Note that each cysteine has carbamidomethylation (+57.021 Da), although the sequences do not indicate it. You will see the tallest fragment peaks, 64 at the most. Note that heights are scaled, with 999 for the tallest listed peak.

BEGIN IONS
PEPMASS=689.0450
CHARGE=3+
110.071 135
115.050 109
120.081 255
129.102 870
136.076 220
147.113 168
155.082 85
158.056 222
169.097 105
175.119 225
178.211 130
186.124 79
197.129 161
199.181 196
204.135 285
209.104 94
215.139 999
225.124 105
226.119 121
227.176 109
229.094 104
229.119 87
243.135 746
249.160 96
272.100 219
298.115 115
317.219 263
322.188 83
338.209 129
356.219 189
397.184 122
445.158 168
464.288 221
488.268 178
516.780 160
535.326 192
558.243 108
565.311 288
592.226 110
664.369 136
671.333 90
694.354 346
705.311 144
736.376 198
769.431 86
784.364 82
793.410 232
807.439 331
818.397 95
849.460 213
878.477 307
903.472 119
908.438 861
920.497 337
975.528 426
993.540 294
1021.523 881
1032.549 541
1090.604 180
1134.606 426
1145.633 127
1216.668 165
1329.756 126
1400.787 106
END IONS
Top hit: (+42.01)-N(+0.98)ASVIHALALGPALEFKDR [0.90]
Molecular formula: C93H149N25O28
Monoisotopic mass: 2064.1004 Da
Precursor error: +6.2 ppm
Intensity explained: 27%
Bond coverage: 12 of 18
Stretches of unproven order: N1-I5, F16-D18
Fragment annotation:
175.119 → y1
565.311 → y4
694.354 → y5
807.439 → y6
878.477 → y7
975.528 → y8
488.268 → y8^2
1032.549 → y9
516.780 → y9^2
1145.633 → y10
1216.668 → y11
1329.756 → y12
1400.787 → y13
769.431 → y14^2
226.119 → internal GPA
322.188 → internal IHA
110.071 → Imm-H
120.081 → Imm-F

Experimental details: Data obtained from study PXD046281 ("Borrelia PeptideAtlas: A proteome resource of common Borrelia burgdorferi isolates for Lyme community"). Sample: Borreliella burgdorferi. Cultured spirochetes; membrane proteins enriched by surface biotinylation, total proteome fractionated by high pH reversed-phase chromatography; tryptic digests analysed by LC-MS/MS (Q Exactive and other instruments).